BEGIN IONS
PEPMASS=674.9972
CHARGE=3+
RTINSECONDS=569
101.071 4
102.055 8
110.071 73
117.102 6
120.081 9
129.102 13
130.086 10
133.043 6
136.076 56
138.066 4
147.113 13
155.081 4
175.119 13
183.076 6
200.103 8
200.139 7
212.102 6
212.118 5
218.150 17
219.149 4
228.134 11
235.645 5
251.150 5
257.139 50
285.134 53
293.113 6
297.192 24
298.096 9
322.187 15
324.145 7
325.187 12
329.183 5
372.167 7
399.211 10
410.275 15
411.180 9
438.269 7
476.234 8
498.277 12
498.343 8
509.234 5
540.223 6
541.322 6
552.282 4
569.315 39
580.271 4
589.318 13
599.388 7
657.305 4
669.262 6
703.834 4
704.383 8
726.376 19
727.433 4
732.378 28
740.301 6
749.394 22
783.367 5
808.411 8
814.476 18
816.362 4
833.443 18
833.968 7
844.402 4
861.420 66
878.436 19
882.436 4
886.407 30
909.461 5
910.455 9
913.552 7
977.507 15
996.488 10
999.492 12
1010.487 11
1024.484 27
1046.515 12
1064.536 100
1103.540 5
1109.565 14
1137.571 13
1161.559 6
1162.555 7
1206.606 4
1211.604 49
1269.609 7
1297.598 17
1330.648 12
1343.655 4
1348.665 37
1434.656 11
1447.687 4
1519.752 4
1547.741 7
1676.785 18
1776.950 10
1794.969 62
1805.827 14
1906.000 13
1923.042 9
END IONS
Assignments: y1 at 147.11; y2 at 218.15; y4 at 476.23; y5 at 589.32; y6 at 726.38; y7 at 886.41; y8 at 999.49; y9 at 1162.56; y14 3+ at 580.27; b3 at 399.21; b4 at 498.28; b5 at 569.32; b6 at 732.38; b7 at 861.42; b8 at 1024.48; b9 at 1137.57; b10 at 1297.60; b11 at 1434.66; b12 at 1547.74; b13 at 1676.79; b14 at 1805.83; y1-H2O at 129.10; y1-NH3 at 130.09; y2-H2O at 200.14; y3-H2O at 329.18; b7-NH3 at 844.40; a5 at 541.32; a6 at 704.38; a8 at 996.49; a10 at 1269.61; a12 at 1519.75; int. LC(+57.02)H at 411.18; int. HLEE at 509.23; int. C(+57.02)HLE at 540.22; Imm-Q at 101.07; Imm-E at 102.06; Imm-H at 110.07; Imm-C(cam) at 133.04; Imm-Y at 136.08
Peptide call: RQNVAYEYLC(+57.02)HLEEAK
How sure: firm, 99%
Other possibilities: none
Mods: carbamidomethylation on C10 | Mass error: +3.4 ppm | Backbone bonds with an ion: 14 of 15 | Precursor neutral mass: 2021.970 Da

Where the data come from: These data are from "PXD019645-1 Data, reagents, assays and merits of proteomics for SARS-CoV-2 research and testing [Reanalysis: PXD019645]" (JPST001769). Digestion protease: trypsin. Spectra from Orbitrap Fusion Lumos.